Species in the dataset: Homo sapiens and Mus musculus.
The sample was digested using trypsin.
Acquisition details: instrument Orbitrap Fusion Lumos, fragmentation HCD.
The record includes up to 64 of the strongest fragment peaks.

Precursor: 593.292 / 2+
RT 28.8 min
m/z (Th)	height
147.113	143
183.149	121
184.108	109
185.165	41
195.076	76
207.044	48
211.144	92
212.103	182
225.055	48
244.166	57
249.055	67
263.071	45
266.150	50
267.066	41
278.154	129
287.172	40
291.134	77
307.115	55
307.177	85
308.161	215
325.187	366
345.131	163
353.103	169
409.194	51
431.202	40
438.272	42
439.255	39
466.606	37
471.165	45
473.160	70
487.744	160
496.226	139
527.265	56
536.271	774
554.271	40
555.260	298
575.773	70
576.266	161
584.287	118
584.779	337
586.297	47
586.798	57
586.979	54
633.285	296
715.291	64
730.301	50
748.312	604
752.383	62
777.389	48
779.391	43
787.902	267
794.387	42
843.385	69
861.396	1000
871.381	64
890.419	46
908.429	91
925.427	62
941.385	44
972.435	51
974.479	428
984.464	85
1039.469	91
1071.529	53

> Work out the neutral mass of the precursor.
The value is 1184.569 Da, the product of (m/z − 1.00728) and 2.

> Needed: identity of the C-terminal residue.
K (lysine).

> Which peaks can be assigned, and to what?
861.40: y7
536.27: y9^2
748.31: y6
974.48: y8
325.19: b3
584.78: prec-NH3^2
633.29: y5
308.16: b3-NH3
212.10: b2
487.74: y8^2
147.11: y1
496.23: y4
278.15: y2
183.15: internal-PL-CO
584.29: prec-H2O^2
184.11: a2
211.14: internal-PL
1039.47: b9
908.43: b8
307.18: b3-H2O
195.08: b2-NH3
843.39: y7-H2O
527.27: y9-H2O^2
1071.53: y9
409.19: y3
730.30: y6-H2O
777.39: b7
890.42: b8-H2O
471.17: internal-DHSM
438.27: b4
431.20: y7^2
439.26: internal-PLID

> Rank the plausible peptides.
- NPLIDHSMMK - 99%

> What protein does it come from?
Centrosomal protein of 78 kDa (CEP78, Q5JTW2, Homo sapiens), residues 294 to 303 (not unique: other genes encoding it, 1).

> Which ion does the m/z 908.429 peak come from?
The m/z 908.429 peak is b8, meaning the first 8 residues (NPLIDHSM), charge 1+.

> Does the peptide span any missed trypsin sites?
Zero missed sites.

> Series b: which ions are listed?
b2, b3, b4, b7, b8 and b9.